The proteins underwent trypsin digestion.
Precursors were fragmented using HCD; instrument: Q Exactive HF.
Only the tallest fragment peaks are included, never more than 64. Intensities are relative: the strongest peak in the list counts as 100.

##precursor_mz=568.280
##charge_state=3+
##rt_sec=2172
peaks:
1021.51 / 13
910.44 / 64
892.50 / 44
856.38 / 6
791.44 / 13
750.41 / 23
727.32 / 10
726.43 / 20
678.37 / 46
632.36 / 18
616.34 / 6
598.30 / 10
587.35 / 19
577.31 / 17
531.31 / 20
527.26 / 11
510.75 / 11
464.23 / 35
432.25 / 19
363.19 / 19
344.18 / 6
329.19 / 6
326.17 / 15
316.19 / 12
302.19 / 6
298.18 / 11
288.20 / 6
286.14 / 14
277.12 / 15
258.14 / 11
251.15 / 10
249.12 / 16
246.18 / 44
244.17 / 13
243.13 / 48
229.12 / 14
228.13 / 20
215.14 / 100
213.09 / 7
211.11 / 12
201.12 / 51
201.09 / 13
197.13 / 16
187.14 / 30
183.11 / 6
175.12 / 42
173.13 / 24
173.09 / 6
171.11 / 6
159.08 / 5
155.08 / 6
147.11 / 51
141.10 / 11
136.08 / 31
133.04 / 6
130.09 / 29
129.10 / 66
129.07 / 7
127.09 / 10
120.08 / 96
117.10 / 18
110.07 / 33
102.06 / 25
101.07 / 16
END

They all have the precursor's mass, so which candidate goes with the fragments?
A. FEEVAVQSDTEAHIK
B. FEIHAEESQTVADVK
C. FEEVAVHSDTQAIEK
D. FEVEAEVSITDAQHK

Which one? B, FEIHAEESQTVADVK. Matching b and y ions: 2 for A, 9 for B, 2 for C and 3 for D.

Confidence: 99%
Peak identities: [(101.07, "immonium Q"), (102.06, "immonium E"), (110.07, "immonium H"), (120.08, "immonium F"), (129.10, "y1-H2O"), (130.09, "y1-NH3"), (147.11, "y1"), (246.18, "y2"), (249.12, "a2"), (277.12, "b2"), (286.14, "int(VAD)"), (344.18, "y3-NH3"), (432.25, "y4"), (527.26, "b4"), (531.31, "y5"), (598.30, "b5"), (632.36, "y6"), (856.38, "b7")]
Probably co-isolated: LETLTITSEK [z=2] - b2 243.13, y3 363.19, y4 464.23, y5 577.31, y6 678.37, y8 892.50